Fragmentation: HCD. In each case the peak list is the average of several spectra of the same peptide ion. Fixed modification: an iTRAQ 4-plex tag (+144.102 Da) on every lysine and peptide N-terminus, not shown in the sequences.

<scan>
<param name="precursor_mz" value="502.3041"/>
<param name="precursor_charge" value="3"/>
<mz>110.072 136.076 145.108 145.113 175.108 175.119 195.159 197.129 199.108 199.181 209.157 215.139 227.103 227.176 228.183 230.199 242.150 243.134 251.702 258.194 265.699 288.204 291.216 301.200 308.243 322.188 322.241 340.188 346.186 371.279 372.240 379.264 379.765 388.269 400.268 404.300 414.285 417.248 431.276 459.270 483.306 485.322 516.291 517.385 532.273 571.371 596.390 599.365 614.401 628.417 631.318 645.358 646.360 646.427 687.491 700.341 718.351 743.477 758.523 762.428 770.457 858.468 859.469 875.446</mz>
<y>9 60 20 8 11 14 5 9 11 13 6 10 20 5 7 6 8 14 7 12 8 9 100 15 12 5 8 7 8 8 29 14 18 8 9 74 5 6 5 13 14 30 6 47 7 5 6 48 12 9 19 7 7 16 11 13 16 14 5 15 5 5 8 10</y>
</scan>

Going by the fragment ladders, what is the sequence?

From precursor m/z 502.3041 and charge 3+, the neutral mass comes to 1503.890 Da.

y ladder, read from the C-terminal end, beginning with water plus a proton (19.018):
y1 291.216: +272.198 = K(+144.10)
y2 404.300: +113.084 = L/I
y3 517.385: +113.085 = L/I
y4 646.427: +129.042 = E
y5 743.477: +97.050 = P
Interval from the last y ion to the full peptide (MH+): 761.42 = residues not identified by this step

Stepping through the b ions from the N-terminus, beginning from a proton (1.007):
b2 372.240: +371.233 = maybe A + R, or L/I + N, or Q + V, after taking off the terminal +144.10; order not shown
b3 485.322: +113.082 = L/I
b4 599.365: +114.043 = N
b5 762.428: +163.063 = Y

Sequence with mass gaps: [371.233]LNYPELLK. Any L could be I.

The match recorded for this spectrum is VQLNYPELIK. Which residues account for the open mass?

(itraq4)-VQ weighs 371.229, for the gap of 371.233.
Calculated mass 1503.890 Da; observed 1503.890 Da.

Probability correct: 0.99
Labelled peaks: 291.216 y1+; 404.300 y2+; 136.076 Y immonium; 599.365 b4+; 517.385 y3+; 485.322 b3+; 372.240 b2+; 227.103 int PE; 145.108 intact tag; 646.427 y4+; 762.428 b5+; 243.134 int EL; 743.477 y5+; 199.181 int LI-CO; 199.108 int PE-CO; 215.139 int EL-CO; 628.417 y4-H2O+; 242.150 int QL; 340.188 int PEL; 227.176 int LI; 571.371 a4+